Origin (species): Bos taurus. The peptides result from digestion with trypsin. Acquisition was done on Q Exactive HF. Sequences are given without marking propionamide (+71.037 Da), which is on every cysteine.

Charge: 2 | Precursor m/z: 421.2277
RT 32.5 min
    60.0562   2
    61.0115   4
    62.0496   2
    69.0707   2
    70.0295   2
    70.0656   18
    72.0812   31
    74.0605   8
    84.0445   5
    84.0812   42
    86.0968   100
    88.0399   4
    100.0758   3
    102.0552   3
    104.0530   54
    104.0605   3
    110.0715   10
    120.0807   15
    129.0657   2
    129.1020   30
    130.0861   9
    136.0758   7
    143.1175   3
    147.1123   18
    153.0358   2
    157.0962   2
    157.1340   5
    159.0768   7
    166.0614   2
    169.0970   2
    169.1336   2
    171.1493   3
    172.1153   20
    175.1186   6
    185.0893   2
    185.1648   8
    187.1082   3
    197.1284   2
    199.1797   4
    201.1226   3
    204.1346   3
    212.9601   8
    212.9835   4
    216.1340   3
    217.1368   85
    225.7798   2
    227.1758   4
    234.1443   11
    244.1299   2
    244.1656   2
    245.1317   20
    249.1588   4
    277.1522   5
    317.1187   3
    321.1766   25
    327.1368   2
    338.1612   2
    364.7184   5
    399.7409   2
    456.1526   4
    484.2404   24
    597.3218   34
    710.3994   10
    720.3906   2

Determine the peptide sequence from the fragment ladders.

The precursor has m/z 421.2277 and charge 2+, which gives a neutral mass of 840.441 Da.

The y ladder begins at 19.018 (water plus a proton) and is read from the C-terminus:
y1 147.1123: +128.0945 = K
y2 234.1443: +87.0320 = S
y3 321.1766: +87.0323 = S
y4 484.2404: +163.0638 = Y
y5 597.3218: +113.0814 = L/I
y6 710.3994: +113.0776 = L/I
The gap from the last y ion to the whole peptide (MH+) is 131.05, which corresponds to M

Record: peptide MLIYSSK, matched; mass 840.442 Da, calculated. The steps do not tell L from I, so the letters chosen there are not shown by the ladders.

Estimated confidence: 0.95
Assignments: 84.0812 -> imm. K-NH3, 86.0968 -> imm. L/I, 104.0530 -> imm. M, 129.1020 -> y(1)-H2O, 130.0861 -> y(1)-NH3, 136.0758 -> imm. Y, 147.1123 -> y(1), 199.1797 -> internal-LI-CO, 216.1340 -> y(2)-H2O, 217.1368 -> a(2), 227.1758 -> internal-LI, 234.1443 -> y(2), 245.1317 -> b(2), 249.1588 -> internal-IY-CO, 277.1522 -> internal-IY, 321.1766 -> y(3), 484.2404 -> y(4), 597.3218 -> y(5), 710.3994 -> y(6)